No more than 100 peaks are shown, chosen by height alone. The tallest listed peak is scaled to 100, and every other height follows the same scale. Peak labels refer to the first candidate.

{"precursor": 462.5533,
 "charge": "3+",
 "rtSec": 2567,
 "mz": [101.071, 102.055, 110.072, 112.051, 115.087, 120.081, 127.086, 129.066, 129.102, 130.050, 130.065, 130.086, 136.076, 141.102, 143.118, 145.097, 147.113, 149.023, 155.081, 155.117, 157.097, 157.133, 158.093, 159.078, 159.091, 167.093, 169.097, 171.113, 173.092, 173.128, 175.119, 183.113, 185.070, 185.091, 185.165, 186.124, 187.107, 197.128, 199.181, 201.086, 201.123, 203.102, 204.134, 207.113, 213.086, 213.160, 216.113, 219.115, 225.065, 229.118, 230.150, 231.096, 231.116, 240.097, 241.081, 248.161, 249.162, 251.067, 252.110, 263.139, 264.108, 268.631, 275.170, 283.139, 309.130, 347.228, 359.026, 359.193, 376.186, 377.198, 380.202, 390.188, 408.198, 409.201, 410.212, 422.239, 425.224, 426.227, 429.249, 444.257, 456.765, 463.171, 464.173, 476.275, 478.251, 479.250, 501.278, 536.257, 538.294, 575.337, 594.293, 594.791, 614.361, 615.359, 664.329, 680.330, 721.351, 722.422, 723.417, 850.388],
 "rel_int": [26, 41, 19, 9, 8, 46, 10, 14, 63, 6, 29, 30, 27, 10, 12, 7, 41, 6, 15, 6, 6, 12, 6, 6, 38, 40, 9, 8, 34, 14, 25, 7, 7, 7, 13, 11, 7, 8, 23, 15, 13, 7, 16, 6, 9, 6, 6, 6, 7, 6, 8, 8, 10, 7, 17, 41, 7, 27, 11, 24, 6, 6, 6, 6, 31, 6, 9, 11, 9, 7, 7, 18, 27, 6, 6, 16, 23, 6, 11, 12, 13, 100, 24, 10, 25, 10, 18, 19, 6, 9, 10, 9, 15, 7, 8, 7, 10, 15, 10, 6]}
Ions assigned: Imm-Q (101.071); Imm-E (102.055); Imm-H (110.072); y1-H2O (129.102); y1-NH3 (130.086); y1 (147.113); Imm-W (159.091); a1 (167.093); y2-H2O (230.150); y4-NH3++ (231.116); y2 (248.161); y2 M+1 (249.162); b4++ (268.631); b2 (309.130); y3-H2O (359.193); y3 (377.198); a3 (380.202); b3-H2O (390.188); b3 (408.198); b3 M+1 (409.201); y4 (478.251); y4 M+1 (479.250); b4 (536.257); y5 (664.329); y6 (721.351); y7 (850.388)
Rank 1: [Carbamidomethyl]-HNVQEGWTETK [60%]; H[Carbamidomethyl]NVQEGWTETK [15%]; anything else [25%]
The fragments leave the site open.
Measured neutral mass: 1384.638 Da

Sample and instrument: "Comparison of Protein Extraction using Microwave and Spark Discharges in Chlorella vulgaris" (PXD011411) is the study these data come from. The sample was obtained from Chlorella vulgaris. Sample details: material: whole cells; treatment: spark discharge; extract: pellet; time: directly processed. Proteins were subjected to digestion with trypsin. Precursors were fragmented using HCD; instrument: Q Exactive.